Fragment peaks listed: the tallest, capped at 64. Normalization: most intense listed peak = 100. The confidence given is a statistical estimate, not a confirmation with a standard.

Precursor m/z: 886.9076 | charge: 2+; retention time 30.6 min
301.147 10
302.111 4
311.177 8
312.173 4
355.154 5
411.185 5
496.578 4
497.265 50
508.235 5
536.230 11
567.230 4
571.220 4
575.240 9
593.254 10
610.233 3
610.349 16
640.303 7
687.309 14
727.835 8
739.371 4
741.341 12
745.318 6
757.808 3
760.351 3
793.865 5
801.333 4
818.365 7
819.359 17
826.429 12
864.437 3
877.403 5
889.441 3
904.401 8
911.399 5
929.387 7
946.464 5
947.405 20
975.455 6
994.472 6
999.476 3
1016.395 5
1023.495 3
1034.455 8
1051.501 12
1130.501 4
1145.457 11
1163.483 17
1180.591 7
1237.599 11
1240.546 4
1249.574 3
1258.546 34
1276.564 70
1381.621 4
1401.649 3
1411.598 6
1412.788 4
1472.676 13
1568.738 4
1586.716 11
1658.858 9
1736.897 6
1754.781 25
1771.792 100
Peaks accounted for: y3 = 301.147; b4-H2O = 355.154; y5 = 497.265; a5 = 508.235; b5 = 536.230; b6-H2O = 575.240; b6 = 593.254; y6 = 610.349; b8-H2O = 801.333; b8 = 819.359; y8 = 826.429; b9-H2O = 929.387; b9 = 947.405; b10 = 1034.455; b11-H2O = 1145.457; b11 = 1163.483; y11 = 1180.591; y12 = 1237.599; b12-H2O = 1258.546; b12 = 1276.564; b14 = 1472.676; b15-H2O = 1568.738; b15 = 1586.716
Rank 1: EATAYGPEQSELPVNPA (99%)
Modifications: none; Molecular formula: C77H117N19O29; Calculated monoisotopic mass: 1771.8265 Da; Mass error: -14.6 ppm; Explained intensity: 52%; Protein's organism: Periconia digitata; Peptide ends: one end was not made by the enzyme; Residues whose order the peaks leave open: E1-Y5, P7-E8, P13-V14, P16-A17

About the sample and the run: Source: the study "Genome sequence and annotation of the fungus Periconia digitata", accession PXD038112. Origin (species): Periconia digitata. Experimental condition: strain: Y3 (CNCM I-4278); material: mycelium. Digestion: trypsin. These spectra were measured on timsTOF Pro.